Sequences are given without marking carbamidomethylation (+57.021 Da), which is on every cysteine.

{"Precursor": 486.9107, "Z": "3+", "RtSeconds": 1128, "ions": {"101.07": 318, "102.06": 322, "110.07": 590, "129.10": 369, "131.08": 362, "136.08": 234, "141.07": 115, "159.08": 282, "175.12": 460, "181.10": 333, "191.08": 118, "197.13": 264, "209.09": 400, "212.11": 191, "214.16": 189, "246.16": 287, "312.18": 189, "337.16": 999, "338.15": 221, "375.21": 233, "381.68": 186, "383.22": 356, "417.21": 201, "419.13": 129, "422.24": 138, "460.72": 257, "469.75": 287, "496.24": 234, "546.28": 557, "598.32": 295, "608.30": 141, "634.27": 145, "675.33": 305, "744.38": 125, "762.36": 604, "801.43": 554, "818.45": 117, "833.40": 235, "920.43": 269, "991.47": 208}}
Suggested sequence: EPQIASASEYAHR
ID confidence: 0.99
Modifications: none; Molecular formula: C62H95N19O22; Calculated mass: 1457.6899 Da; Mass error: +13.9 ppm; Cleavages seen: 9 of 12; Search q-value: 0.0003; Organism: Homo sapiens; Observed mass: 1457.710 Da; Termini: one end was not made by the enzyme; Order taken from the database: E1-I4
Interpreted peaks: 101.07 = immonium Q, 102.06 = a1, 110.07 = immonium H, 131.08 = int AS-CO, 136.08 = immonium Y, 141.07 = int AS-H2O, 159.08 = int AS, 175.12 = y1, 209.09 = b2-H2O, 312.18 = y2, 337.16 = b3-H2O, 381.68 = y6++, 383.22 = y3, 417.21 = y7++, 460.72 = y8++, 496.24 = y9++, 546.28 = y4, 675.33 = y5, 762.36 = y6, 833.40 = y7, 920.43 = y8, 991.47 = y9

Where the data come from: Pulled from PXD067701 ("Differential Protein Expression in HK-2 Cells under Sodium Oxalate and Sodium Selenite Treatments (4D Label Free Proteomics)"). The origin of the sample is Homo sapiens. Sample conditions: strain: HK-2; material: cells; treatment: sodium oxalate. Digest: trypsin. Peptides were fragmented with HCD and the spectra were recorded on Q Exactive.